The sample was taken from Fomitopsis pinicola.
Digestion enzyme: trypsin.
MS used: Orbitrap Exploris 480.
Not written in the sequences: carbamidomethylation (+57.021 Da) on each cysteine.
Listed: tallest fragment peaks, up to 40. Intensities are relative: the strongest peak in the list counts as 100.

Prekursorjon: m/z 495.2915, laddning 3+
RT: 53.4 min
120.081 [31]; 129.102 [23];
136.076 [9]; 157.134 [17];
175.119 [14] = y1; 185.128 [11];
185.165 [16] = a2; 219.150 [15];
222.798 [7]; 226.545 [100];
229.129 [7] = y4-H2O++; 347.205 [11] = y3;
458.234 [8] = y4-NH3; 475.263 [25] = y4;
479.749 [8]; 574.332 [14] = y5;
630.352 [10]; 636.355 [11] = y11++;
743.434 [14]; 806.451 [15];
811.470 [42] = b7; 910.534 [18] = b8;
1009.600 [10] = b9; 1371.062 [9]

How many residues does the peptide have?
Residues: 13.

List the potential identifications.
{"VLLRVDDVVQATR": "99%"}

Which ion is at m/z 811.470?
m/z 811.470 is identified as b7, representing the first 7 residues (VLLRVDD), charge 1+.

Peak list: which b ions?
b7, b8 and b9.